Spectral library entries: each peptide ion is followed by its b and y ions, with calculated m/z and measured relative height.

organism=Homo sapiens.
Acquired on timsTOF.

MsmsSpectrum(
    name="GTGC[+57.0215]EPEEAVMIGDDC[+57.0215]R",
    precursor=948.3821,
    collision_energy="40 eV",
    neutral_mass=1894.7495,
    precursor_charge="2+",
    peaks=[(335.150,48,"y2"),(376.129,61,"b4"),(450.177,60,"y3"),(505.171,63,"b5"),(622.225,42,"y5"),(735.309,44,"y6"),(860.309,36,"b8"),(866.349,30,"y7"),(965.418,48,"y8"),(1030.415,71,"b10"),(1036.455,100,"y9"),(1161.455,54,"b11"),(1165.498,21,"y10"),(1274.539,74,"b12"),(1294.540,24,"y11"),(1391.593,30,"y12"),(1520.636,36,"y13"),(1561.615,21,"b15")]
)

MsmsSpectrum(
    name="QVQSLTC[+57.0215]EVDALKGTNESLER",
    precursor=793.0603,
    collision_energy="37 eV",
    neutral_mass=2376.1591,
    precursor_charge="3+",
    peaks=[(228.134,67,"b2"),(356.193,41,"b3"),(443.225,55,"b4"),(504.278,28,"y4"),(517.267,64,"y9++"),(556.309,32,"b5"),(573.809,53,"y10++"),(609.328,76,"y11++"),(633.320,24,"y5"),(666.841,91,"y12++"),(780.897,55,"y14++"),(817.387,92,"b7"),(848.411,38,"y7"),(860.912,58,"y15++"),(905.432,31,"y8"),(911.436,100,"y16++"),(946.430,49,"b8"),(967.978,30,"y17++"),(1011.494,31,"y18++"),(1033.527,28,"y9"),(1045.498,45,"b9"),(1075.523,53,"y19++"),(1125.057,69,"y20++"),(1160.525,46,"b10"),(1217.648,17,"y11"),(1332.675,49,"y12"),(1344.646,36,"b12")]
)

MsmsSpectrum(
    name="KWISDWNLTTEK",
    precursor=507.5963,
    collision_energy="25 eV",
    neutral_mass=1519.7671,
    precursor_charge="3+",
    peaks=[(276.155,32,"y2"),(296.171,83,"y5++"),(315.666,49,"b5++"),(377.203,53,"y3"),(408.706,41,"b6++"),(428.266,83,"b3"),(446.232,43,"y7++"),(465.727,100,"b7++"),(478.251,73,"y4"),(515.298,31,"b4"),(591.335,93,"y5"),(603.804,89,"y10++"),(630.325,67,"b5"),(705.378,26,"y6"),(816.404,54,"b6"),(891.457,27,"y7"),(930.447,43,"b7")]
)

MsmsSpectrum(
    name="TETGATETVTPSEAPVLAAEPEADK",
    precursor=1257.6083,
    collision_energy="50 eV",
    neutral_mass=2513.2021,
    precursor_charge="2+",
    peaks=[(559.272,39,"y5"),(561.251,57,"b6"),(690.294,62,"b7"),(759.352,74,"y7"),(791.342,57,"b8"),(830.389,51,"y8"),(890.410,59,"b9"),(991.458,51,"b10"),(1139.594,55,"y11"),(1210.631,100,"y12"),(1304.585,50,"b13"),(1523.759,51,"y15"),(1571.744,48,"b16"),(1624.807,53,"y16")]
)

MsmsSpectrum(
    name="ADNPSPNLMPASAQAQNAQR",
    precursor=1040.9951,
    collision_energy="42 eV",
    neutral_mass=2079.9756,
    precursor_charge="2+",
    peaks=[(485.199,59,"b5"),(687.353,54,"y6"),(886.449,54,"y8"),(940.419,100,"b9"),(973.481,77,"y9"),(1141.571,72,"y11"),(1499.738,42,"y14")]
)

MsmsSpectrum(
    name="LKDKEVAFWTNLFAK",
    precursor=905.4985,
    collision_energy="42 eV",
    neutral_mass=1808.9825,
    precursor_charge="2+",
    peaks=[(357.213,82,"b3"),(365.218,52,"y3"),(478.302,61,"y4"),(485.308,46,"b4"),(592.345,49,"y5"),(614.351,80,"b5"),(693.393,49,"y6"),(713.419,63,"b6"),(784.456,100,"b7"),(879.472,66,"y7"),(931.525,44,"b8"),(1026.541,25,"y8"),(1097.578,46,"y9"),(1117.604,45,"b9"),(1196.646,65,"y10"),(1325.689,41,"y11")]
)

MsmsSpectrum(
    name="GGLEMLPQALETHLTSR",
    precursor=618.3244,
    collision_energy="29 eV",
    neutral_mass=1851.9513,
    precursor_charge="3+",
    peaks=[(357.177,89,"b4"),(626.836,100,"y11++"),(813.419,86,"y14++"),(843.432,31,"y7"),(1027.553,33,"y9")]
)

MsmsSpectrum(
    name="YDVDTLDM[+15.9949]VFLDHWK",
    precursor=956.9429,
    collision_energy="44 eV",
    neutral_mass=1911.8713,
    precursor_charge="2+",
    peaks=[(279.098,52,"b2"),(333.192,92,"y2"),(470.251,79,"y3"),(585.278,100,"y4"),(594.241,61,"b5"),(698.362,55,"y5"),(707.325,31,"b6"),(822.352,63,"b7"),(845.430,56,"y6"),(944.499,32,"y7"),(969.387,33,"b8"),(1068.455,54,"b9"),(1091.534,79,"y8"),(1206.561,36,"y9"),(1319.645,38,"y10"),(1535.720,33,"y12")]
)

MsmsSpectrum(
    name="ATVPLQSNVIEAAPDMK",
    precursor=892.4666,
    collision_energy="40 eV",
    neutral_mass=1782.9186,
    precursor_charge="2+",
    peaks=[(272.160,65,"b3"),(278.153,41,"y2"),(369.213,24,"b4"),(393.180,84,"y3"),(490.233,100,"y4"),(561.270,66,"y5"),(610.356,28,"b6"),(632.307,28,"y6"),(697.388,40,"b7"),(761.350,31,"y7"),(811.431,25,"b8"),(874.434,52,"y8"),(910.499,29,"b9"),(973.502,65,"y9"),(1087.545,66,"y10"),(1152.626,23,"b11"),(1174.577,34,"y11"),(1223.663,24,"b12"),(1294.700,31,"b13"),(1302.636,23,"y12"),(1512.773,25,"y14")]
)

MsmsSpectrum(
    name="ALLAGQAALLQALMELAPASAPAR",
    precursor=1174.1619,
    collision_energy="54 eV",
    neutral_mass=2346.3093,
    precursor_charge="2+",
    peaks=[(343.209,57,"y3"),(414.246,42,"y4"),(501.278,36,"y5"),(554.330,42,"b6"),(572.315,46,"y6"),(625.367,50,"b7"),(669.368,92,"y7"),(696.404,44,"b8"),(740.405,63,"y8"),(809.488,100,"b9"),(853.489,32,"y9"),(982.532,49,"y10"),(1050.631,34,"b11"),(1113.572,36,"y11"),(1121.668,30,"b12"),(1226.656,29,"y12"),(1234.752,55,"b13"),(1297.693,38,"y13"),(1425.752,17,"y14"),(1607.919,20,"b16")]
)

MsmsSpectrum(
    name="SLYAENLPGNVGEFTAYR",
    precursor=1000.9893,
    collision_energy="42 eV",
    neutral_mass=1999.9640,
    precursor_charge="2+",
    peaks=[(364.187,66,"b3"),(435.224,73,"b4"),(564.266,73,"b5"),(657.336,71,"y5"),(678.309,86,"b6"),(791.393,92,"b7"),(843.400,88,"y7"),(1056.511,26,"y9"),(1113.532,100,"y10"),(1158.579,41,"b11"),(1210.585,79,"y11"),(1344.643,25,"b13"),(1437.712,56,"y13")]
)

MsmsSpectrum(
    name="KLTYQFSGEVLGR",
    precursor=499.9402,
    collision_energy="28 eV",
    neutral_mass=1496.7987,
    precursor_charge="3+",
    peaks=[(232.140,38,"y2"),(343.234,19,"b3"),(345.224,51,"y3"),(444.293,24,"y4"),(463.243,32,"b8++"),(506.297,30,"b4"),(573.336,46,"y5"),(630.357,23,"y6"),(634.356,43,"b5"),(717.389,100,"y7"),(781.424,33,"b6"),(864.457,24,"y8"),(868.456,17,"b7"),(925.478,19,"b8"),(992.516,20,"y9"),(1054.520,18,"b9"),(1153.589,19,"b10")]
)

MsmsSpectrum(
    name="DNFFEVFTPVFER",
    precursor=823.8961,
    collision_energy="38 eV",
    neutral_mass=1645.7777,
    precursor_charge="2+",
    peaks=[(230.077,28,"b2"),(304.162,29,"y2"),(377.146,76,"b3"),(451.230,30,"y3"),(524.214,49,"b4"),(550.298,16,"y4"),(647.351,51,"y5"),(653.257,78,"b5"),(748.399,67,"y6"),(752.325,35,"b6"),(895.467,100,"y7"),(899.393,36,"b7"),(994.536,28,"y8"),(1000.441,18,"b8"),(1097.494,12,"b9"),(1123.578,10,"y9"),(1270.647,32,"y10"),(1417.715,12,"y11")]
)